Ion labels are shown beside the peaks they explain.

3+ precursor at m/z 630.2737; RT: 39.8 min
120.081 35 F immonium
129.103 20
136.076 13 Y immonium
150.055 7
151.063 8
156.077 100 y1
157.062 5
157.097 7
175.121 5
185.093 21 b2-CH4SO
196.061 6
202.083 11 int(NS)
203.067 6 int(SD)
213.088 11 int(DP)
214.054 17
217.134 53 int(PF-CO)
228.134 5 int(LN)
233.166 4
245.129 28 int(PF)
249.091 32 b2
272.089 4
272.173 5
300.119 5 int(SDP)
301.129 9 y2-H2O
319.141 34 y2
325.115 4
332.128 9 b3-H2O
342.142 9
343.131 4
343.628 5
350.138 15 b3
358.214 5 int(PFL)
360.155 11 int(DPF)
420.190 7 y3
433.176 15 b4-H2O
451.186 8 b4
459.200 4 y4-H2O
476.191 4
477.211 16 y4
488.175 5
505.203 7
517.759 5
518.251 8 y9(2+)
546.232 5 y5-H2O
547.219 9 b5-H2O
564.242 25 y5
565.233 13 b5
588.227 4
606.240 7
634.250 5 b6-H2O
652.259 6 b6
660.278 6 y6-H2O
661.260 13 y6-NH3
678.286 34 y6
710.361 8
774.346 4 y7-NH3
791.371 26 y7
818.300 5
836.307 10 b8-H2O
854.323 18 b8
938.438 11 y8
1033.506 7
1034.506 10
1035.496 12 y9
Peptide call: TM(ox)TTNSSDPFLNSGTYH, very high, 99%
Modified residues: oxidation on M2
Molecular formula: C79H117N21O31S
Mass error: +2.5 ppm
Explained intensity: 79%
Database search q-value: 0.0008
Protein match: Transcriptional coactivator YAP1 (YAP1, P46937)
Position in protein: 376-392
Observed mass: 1887.799 Da

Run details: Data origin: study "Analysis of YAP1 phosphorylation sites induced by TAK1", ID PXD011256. The sample was sourced from Homo sapiens. Digest: trypsin. Mass spectrometer: LTQ Orbitrap Elite. Fragmentation method: HCD.